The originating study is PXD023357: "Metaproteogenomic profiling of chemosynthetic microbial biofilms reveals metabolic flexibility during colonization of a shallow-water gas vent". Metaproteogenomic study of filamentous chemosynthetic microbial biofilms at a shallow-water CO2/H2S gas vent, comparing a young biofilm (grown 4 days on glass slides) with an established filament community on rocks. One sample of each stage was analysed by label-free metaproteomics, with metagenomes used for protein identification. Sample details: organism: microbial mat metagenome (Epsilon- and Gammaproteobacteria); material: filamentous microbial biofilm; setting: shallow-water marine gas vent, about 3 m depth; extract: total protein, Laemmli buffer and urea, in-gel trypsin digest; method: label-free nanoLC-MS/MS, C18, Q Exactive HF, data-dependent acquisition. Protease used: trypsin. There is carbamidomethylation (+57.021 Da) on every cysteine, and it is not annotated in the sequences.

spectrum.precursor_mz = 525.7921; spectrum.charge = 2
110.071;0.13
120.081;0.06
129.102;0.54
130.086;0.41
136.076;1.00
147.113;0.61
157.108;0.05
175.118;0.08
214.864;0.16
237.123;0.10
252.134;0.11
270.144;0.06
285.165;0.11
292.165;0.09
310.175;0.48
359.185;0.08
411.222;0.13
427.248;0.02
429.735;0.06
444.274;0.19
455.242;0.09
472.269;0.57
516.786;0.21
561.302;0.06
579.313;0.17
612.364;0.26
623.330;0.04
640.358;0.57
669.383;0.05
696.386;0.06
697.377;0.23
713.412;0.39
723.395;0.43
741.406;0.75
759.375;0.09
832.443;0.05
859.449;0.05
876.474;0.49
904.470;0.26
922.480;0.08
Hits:
* RMAIPATYK	99%
Mods: none
Calculated monoisotopic mass: 1049.5692 Da
Stretches of unproven order: R1-A3
Annotated peaks: 136.08 Imm-Y; 741.41 b7; 147.11 y1; 472.27 b4; 640.36 b6; 129.10 y1-H2O; 876.47 a8; 310.18 y2; 723.40 b7-H2O; 130.09 y1-NH3; 713.41 a7; 612.36 a6; 904.47 b8; 516.79 parent-H2O^2; 444.27 a4; 579.31 y5; 411.22 y3; 285.17 b5^2; 252.13 int(PAT-H2O); 292.17 y2-H2O; 455.24 b4-NH3; 359.19 b3; 270.14 int(PAT); 561.30 y5-H2O; 623.33 b6-NH3